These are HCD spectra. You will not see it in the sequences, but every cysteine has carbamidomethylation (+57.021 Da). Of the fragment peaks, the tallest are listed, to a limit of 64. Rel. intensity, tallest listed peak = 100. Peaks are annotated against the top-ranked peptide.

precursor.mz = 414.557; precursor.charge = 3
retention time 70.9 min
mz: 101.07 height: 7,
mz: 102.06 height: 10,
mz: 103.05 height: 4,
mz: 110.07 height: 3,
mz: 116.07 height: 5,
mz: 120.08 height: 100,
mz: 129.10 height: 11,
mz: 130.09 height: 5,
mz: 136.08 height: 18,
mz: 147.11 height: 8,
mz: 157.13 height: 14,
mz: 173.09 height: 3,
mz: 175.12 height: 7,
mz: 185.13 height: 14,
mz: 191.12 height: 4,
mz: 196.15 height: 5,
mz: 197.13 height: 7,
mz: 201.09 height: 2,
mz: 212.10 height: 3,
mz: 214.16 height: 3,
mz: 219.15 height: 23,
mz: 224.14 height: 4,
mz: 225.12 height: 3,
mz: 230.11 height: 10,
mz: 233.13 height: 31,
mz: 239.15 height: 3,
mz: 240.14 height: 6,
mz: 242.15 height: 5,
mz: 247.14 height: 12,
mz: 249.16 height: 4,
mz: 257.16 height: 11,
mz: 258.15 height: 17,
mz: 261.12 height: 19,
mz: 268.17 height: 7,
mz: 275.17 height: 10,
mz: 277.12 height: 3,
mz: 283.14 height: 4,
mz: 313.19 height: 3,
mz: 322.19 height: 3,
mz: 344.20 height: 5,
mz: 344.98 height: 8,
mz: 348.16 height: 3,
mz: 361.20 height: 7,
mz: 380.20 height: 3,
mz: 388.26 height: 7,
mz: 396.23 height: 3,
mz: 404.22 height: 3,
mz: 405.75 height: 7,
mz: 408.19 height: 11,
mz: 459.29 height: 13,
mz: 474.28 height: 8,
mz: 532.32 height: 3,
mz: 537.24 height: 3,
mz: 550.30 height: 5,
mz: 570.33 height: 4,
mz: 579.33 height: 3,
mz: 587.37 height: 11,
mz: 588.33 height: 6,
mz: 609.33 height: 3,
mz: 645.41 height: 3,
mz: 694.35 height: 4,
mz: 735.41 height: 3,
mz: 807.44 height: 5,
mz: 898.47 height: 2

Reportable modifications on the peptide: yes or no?
No modification to report.

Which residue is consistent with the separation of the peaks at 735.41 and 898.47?
Subtraction gives 163.06, which matches the residue mass of tyrosine (Y) (163.06).

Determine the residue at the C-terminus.
The residue is lysine (K).

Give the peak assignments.
- y1, 147.11
- y2, 275.17
- y3, 388.26
- y4, 459.29
- y5, 588.33
- y6, 735.41
- y7, 898.47
- b2, 247.14
- b3, 344.20
- y1-H2O, 129.10
- y1-NH3, 130.09
- y2-H2O, 257.16
- y2-NH3, 258.15
- y5-H2O, 570.33
- a2, 219.15
- internal AI-CO, 157.13
- internal EA-CO, 173.09
- internal AI, 185.13
- internal VP, 197.13
- internal EA, 201.09
- internal IQ-CO, 214.16
- internal PY-CO, 233.13
- internal IQ, 242.15
- internal PY, 261.12
- internal FE, 277.12
- internal AIQ, 313.19
- internal FEA, 348.16
- internal PYF, 408.19
- internal PYFE, 537.24
- imm(Q), 101.07
- imm(E), 102.06
- imm(F), 120.08
- imm(Y), 136.08

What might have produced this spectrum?
FVPYFEAIQK
How sure: 99%
Other candidates: none

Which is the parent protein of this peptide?
Alanine--tRNA ligase, cytoplasmic (AARS1, P49588), residues 263 to 272.

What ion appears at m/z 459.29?
Identity of m/z 459.29: y4 - the last 4 residues (AIQK), charge 1+.

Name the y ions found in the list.
y1, y2, y3, y4, y5, y6 and y7.